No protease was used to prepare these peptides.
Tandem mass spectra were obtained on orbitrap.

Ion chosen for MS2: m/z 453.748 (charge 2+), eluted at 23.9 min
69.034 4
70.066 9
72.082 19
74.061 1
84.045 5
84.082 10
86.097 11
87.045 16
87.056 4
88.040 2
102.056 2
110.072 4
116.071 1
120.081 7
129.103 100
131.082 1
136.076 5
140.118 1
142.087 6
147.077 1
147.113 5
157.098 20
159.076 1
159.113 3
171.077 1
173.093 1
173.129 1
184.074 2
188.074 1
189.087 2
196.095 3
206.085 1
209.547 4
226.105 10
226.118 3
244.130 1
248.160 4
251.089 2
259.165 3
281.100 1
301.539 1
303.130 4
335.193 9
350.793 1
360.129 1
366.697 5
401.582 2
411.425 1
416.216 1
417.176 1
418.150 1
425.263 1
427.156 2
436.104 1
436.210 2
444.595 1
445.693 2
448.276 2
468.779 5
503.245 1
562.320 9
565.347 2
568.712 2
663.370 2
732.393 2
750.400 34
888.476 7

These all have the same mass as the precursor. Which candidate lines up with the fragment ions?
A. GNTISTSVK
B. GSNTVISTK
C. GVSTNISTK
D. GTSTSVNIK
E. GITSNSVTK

(C)
Matched b and y ions: 1 for A, 4 for B, 9 for C, 2 for D and 2 for E.

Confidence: 0.99
Identified fragments: 72.082 -> Imm-V, 74.061 -> Imm-T, 84.082 -> Imm-K-NH3, 86.097 -> Imm-L/I, 87.056 -> Imm-N, 129.103 -> a2, 147.113 -> y1, 157.098 -> b2, 171.077 -> internal ST-H2O, 189.087 -> internal ST, 226.118 -> b3-H2O, 244.130 -> b3, 248.160 -> y2, 303.130 -> internal STN, 335.193 -> y3, 366.697 -> y7-H2O++, 416.216 -> internal STNI, 448.276 -> y4, 562.320 -> y5, 663.370 -> y6, 732.393 -> y7-H2O, 750.400 -> y7